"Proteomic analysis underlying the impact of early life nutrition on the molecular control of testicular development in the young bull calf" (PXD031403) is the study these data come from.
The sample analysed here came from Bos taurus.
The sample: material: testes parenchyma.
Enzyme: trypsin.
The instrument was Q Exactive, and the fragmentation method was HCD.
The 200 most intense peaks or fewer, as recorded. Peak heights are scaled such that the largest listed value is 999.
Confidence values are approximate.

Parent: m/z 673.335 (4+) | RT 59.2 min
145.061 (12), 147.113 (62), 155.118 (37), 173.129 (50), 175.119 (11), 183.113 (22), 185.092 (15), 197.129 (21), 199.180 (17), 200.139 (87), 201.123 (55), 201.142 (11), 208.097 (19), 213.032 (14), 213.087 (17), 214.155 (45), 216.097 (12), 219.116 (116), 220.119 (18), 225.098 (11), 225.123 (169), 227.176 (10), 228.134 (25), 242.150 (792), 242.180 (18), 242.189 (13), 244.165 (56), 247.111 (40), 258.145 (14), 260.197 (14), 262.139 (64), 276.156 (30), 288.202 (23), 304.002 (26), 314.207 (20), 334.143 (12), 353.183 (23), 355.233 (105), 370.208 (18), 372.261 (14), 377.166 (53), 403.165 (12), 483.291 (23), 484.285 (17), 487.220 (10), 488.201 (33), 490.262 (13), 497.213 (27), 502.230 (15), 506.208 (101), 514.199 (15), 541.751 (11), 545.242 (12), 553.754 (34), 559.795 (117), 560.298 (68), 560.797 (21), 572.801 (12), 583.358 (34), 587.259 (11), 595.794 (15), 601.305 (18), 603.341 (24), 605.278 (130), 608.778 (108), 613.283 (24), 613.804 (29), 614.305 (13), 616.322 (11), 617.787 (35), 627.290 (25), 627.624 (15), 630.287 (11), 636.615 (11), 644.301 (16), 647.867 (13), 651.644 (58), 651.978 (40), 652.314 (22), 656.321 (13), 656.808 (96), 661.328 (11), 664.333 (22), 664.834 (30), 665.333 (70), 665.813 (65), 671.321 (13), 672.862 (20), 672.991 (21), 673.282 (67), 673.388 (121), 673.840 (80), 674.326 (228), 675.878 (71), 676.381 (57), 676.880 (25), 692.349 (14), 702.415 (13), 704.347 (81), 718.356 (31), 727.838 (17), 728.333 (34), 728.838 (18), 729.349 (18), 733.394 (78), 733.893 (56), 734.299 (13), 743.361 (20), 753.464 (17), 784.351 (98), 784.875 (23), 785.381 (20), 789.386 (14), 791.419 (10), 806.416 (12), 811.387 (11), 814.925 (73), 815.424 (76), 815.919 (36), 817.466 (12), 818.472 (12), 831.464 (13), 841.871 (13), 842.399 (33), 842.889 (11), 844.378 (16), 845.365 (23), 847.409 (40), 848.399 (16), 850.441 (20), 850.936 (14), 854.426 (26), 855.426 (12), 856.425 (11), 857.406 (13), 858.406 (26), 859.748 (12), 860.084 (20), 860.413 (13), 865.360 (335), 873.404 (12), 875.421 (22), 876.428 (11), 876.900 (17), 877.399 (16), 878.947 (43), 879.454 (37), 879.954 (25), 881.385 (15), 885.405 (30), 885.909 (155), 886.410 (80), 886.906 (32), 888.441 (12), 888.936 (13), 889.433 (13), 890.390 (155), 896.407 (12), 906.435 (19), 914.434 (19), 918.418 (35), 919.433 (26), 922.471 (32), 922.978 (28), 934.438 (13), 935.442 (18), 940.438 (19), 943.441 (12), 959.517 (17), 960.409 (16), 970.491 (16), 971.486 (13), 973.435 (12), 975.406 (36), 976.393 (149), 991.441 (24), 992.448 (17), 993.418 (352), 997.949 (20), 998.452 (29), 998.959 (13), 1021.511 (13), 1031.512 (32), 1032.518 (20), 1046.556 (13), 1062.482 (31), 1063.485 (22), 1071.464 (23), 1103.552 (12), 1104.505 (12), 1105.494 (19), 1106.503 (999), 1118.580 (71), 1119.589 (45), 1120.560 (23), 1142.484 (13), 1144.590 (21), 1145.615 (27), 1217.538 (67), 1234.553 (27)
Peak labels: 147.113 y1, 260.197 y2, 484.285 y4, 583.358 y5, 753.464 y7, 675.878 y13^2, 733.394 y14^2, 814.925 y15^2, 850.441 y16^2, 878.947 y17^2, 922.471 y18^2, 859.748 y24^3, 718.356 b6, 847.409 b7, 934.438 b8, 991.441 b9, 1062.482 b10, 613.283 b11^2, 997.949 b19^2, 242.189 y2-18, 806.416 y15-17^2, 973.435 b9-18, 487.220 b9-18^2, 906.435 a8, 676.381 y13^2 isotope, 676.880 y13^2 2nd isotope, 733.893 y14^2 isotope, 815.424 y15^2 isotope, 815.919 y15^2 2nd isotope, 850.936 y16^2 isotope, 860.084 y24^3 isotope, 860.413 y24^3 2nd isotope, 879.454 y17^2 isotope, 879.954 y17^2 2nd isotope, 922.978 y18^2 isotope, 992.448 b9 isotope, 998.452 b19^2 isotope, 998.959 b19^2 2nd isotope, 1063.485 b10 isotope
Rank 1: IFRDGEESGAYDGPRTADGIVSHLK (90%)
Elemental formula: C116H180N34O40
Bonds covered: 14 of 24
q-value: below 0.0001
Protein match: Protein disulfide-isomerase A3 (PDIA3, P38657)
Species: Bos taurus
Neutral mass: 2689.311 Da
Order not shown by the fragments: F2-E6, G13-D18, S22-H23
Likely interfering peptide: DPSSQEVLSDLR/2 at m/z 673.33, with 175.119 y1, 213.087 b2, 288.202 y2, 490.262 y4, 702.415 y6, 831.464 y7, 943.441 b9, 959.517 y8, 1046.556 y9